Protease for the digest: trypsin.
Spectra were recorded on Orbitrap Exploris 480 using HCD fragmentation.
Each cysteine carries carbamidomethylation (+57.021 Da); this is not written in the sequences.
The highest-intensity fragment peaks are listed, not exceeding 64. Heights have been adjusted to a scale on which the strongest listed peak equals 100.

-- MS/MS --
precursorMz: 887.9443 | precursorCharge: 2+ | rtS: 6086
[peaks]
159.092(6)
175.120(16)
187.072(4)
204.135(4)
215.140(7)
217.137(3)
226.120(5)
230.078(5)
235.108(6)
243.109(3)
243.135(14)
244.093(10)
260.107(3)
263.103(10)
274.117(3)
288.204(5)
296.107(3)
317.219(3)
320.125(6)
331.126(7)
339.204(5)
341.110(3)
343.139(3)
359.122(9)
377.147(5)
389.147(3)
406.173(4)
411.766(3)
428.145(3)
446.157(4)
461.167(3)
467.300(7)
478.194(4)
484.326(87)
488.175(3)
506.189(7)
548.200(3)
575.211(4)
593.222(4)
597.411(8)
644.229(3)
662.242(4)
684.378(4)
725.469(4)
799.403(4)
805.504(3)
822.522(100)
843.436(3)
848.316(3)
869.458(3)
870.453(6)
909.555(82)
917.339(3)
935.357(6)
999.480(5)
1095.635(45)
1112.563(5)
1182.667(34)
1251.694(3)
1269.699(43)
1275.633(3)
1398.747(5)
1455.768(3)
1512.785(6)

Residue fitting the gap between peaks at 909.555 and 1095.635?
The spacing of 186.080 matches tryptophan (W), whose residue mass is 186.079.

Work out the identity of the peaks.
mz,ion
175.120,y1
288.204,y2
484.326,y4
597.411,y5
725.469,y6
822.522,y7
909.555,y8
1095.635,y9
1182.667,y10
1269.699,y11
1398.747,y12
1455.768,y13
1512.785,y14
263.103,b2
320.125,b3
377.147,b4
506.189,b5
593.222,b6
467.300,y4-NH3
1251.694,y11-H2O
488.175,b5-H2O
575.211,b6-H2O
662.242,b7-H2O
848.316,b8-H2O
935.357,b9-H2O
235.108,a2
478.194,a5
187.072,int(GE)
226.120,int(PQ)
230.078,int(DGG)
244.093,int(GGE)
274.117,int(SW)
331.126,int(GGES)
339.204,int(PQI)
359.122,int(DGGE)
159.092,immonium W

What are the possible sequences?
FDGGESSWSPQIPVLR [near certain, 99%]

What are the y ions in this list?
y1, y2, y4, y5, y6, y7, y8, y9, y10, y11, y12, y13 and y14.

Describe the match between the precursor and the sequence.
The m/z calculates to 887.9416, so the error is +3.1 ppm.